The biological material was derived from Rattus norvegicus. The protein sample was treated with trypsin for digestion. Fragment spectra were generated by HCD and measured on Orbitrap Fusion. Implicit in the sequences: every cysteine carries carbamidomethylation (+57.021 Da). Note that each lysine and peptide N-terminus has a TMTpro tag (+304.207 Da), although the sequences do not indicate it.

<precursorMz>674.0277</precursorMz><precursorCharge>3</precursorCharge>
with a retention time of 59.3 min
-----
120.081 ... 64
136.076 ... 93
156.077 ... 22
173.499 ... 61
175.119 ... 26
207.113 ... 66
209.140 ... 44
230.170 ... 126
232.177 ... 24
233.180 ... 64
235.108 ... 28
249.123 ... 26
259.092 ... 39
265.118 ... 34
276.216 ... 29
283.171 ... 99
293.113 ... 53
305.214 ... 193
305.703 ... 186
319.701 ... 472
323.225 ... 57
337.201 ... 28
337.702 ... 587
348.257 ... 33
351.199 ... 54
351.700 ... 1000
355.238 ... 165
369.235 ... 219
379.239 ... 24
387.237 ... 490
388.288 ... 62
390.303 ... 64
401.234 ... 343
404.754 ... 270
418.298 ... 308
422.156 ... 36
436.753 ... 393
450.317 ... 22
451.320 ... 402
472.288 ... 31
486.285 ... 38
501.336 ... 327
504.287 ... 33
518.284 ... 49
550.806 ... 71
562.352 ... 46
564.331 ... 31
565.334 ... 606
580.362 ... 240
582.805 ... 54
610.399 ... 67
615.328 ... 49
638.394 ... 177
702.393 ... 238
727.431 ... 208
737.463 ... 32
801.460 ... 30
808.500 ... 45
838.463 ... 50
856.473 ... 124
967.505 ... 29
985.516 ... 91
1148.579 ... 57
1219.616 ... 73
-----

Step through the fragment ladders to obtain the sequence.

The precursor sits at m/z 674.0277 with charge 3+, so the neutral mass is 2019.061 Da.

The y ladder begins at 19.018 (water plus a proton) and is read from the C-terminus:
y1 451.320: +432.302 = K(+304.21)
y2 580.362: +129.042 = E
y3 727.431: +147.069 = F
y4 856.473: +129.042 = E
y5 985.516: +129.043 = E
y6 1148.579: +163.063 = Y
y7 1219.616: +71.037 = A
End of the y ladder to MH+: 800.45 = unidentified residues

Reading the b ions from the N-terminus, with a proton (1.007) as the start:
b1 418.298: +417.291 = L/I with the terminal +304.21
b2 565.334: +147.036 = M(+15.99)
b3 702.393: +137.059 = H
b4 801.460: +99.067 = V

Peptide: LM[+15.9949]HVAYEEFEK | calculated mass: 2019.063 Da. The masses do not tell L from I, so that choice is not read from the ladders.

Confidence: 99%
Matched peaks:
120.081 imm(F)
136.076 imm(Y)
207.113 internal AY-CO
235.108 internal AY
259.092 internal EE
265.118 internal YE-CO
293.113 internal YE
305.214 cleaved tag
351.700 b3²⁺
390.303 a1
401.234 b4²⁺
418.298 b1
422.156 internal YEE
436.753 b5²⁺
451.320 y1
501.336 b2-CH4SO
518.284 b6²⁺
562.352 y2-H2O
565.334 b2
580.362 y2
582.805 b7²⁺
638.394 b3-CH4SO
702.393 b3
727.431 y3
737.463 b4-CH4SO
801.460 b4
808.500 b5-CH4SO
838.463 y4-H2O
856.473 y4
967.505 y5-H2O
985.516 y5
1148.579 y6
1219.616 y7